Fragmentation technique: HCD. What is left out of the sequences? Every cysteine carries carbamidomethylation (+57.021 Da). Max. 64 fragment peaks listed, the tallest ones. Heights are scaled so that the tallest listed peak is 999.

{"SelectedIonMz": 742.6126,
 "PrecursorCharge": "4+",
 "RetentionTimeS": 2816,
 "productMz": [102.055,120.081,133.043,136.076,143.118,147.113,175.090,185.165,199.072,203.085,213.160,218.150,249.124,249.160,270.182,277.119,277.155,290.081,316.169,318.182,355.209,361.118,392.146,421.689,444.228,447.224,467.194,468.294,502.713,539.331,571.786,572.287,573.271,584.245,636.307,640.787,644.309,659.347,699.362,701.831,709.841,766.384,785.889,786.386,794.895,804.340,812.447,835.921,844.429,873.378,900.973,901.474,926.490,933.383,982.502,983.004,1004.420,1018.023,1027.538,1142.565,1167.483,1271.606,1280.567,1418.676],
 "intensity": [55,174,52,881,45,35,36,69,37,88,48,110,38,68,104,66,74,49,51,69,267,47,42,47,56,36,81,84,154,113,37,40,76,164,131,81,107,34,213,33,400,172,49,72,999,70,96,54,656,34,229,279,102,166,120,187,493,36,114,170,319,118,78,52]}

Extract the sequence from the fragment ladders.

Neutral precursor mass: 2966.421 Da, from m/z 742.6126 at charge 4+.

y ladder, starting at 19.018 for water plus a proton, read from the C-terminus:
y1 147.113: +128.095 = K
y2 218.150: +71.037 = A
y3 355.209: +137.059 = H
y4 468.294: +113.085 = L/I
y5 539.331: +71.037 = A
y6 699.362: +160.031 = C(+57.02)
y7 812.447: +113.085 = L/I
y8 926.490: +114.043 = N
y9 1027.538: +101.048 = T
y10 1142.565: +115.027 = D
y11 1271.606: +129.041 = E
y12 1418.676: +147.070 = F
Subtracting the last y ion from MH+: 1548.75 = a stretch of undetermined residues

In the b series, reading runs from the N-terminus and begins at a proton (1.007):
b2 203.085: +202.078 = a gap consistent with A + M, or D + S, or T + T
b3 316.169: +113.084 = L/I
b4 444.228: +128.059 = Q
b5 573.271: +129.043 = E
b6 644.309: +71.038 = A
b7 804.340: +160.031 = C(+57.02)
b8 933.383: +129.043 = E
b9 1004.420: +71.037 = A
b10 1167.483: +163.063 = Y
b11 1280.567: +113.084 = L/I

Joining the ladders at b 1280.567 and y 1418.676: 269.19 = a gap consistent with L/I + R

The steps fix [202.078 Da]LQEACEAYL[269.19 Da]FEDTNLCALHAK, where a mass stands for residues that they leave open. Any L could be I.

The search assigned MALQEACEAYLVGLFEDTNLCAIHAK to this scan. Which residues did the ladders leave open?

MA accounts for the 202.078 gap (calc. 202.078).
VGL accounts for the 269.19 gap (calc. 269.174).
Whole peptide: calculated 2966.398 Da, measured 2966.421.

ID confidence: very high, 99%
Peak annotations:
147.113,y1
218.150,y2
355.209,y3
468.294,y4
539.331,y5
699.362,y6
812.447,y7
926.490,y8
1027.538,y9
1142.565,y10
571.786,y10++
1271.606,y11
636.307,y11++
1418.676,y12
709.841,y12++
766.384,y13++
794.895,y14++
844.429,y15++
900.973,y16++
982.502,y17++
1018.023,y18++
203.085,b2
316.169,b3
444.228,b4
573.271,b5
644.309,b6
804.340,b7
933.383,b8
1004.420,b9
1167.483,b10
1280.567,b11
785.889,y14-H2O++
786.386,y14-NH3++
835.921,y15-NH3++
175.090,a2
185.165,int. LV-CO
213.160,int. LV
249.124,int. FE-CO
249.160,int. YL-CO
270.182,int. LVG
277.119,int. FE
277.155,int. YL
290.081,int. CE
318.182,int. GLF
361.118,int. EAC
392.146,int. FED
447.224,int. GLFE
102.055,immonium E
120.081,immonium F
133.043,immonium C(cam)
136.076,immonium Y
572.287,y10++ 13C
901.474,y16++ 13C
983.004,y17++ 13C